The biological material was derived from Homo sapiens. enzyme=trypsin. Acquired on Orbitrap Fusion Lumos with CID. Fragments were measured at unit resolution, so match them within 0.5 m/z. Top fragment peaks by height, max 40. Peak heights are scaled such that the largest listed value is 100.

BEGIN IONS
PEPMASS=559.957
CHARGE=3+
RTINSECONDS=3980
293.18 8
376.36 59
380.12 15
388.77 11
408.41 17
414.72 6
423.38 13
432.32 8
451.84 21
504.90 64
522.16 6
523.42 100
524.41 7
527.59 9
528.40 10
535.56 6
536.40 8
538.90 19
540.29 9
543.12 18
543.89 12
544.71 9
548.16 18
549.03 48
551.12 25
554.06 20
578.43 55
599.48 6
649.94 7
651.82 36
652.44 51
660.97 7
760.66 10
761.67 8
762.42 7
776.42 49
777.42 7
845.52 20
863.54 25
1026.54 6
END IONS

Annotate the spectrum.
376.36 = y1 | 523.42 = y2 | 652.44 = y3 | 408.41 = y4(2+) | 451.84 = y5(2+) | 776.42 = b5 | 388.77 = b5(2+) | 863.54 = b6 | 432.32 = b6(2+) | 1026.54 = b7 | 578.43 = b8(2+) | 423.38 = b6-18(2+) | 504.90 = b7-18(2+) | 651.82 = b9(2+) or y9(2+) | 554.06 = p-18(3+) | 524.41 = y2 iso1 | 777.42 = b5 iso1

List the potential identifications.
* (+229.16)-M(+15.99)NEGVSYEFK(+229.16) - 0.99

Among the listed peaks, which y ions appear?
y1, y2, y3, y4 and y5.

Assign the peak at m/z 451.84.
The peak at m/z 451.84 is y5(2+): the last 5 residues (SYEFK), charge 2+.

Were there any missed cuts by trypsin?
No missed sites.

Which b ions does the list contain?
b5, b6, b7 and b8.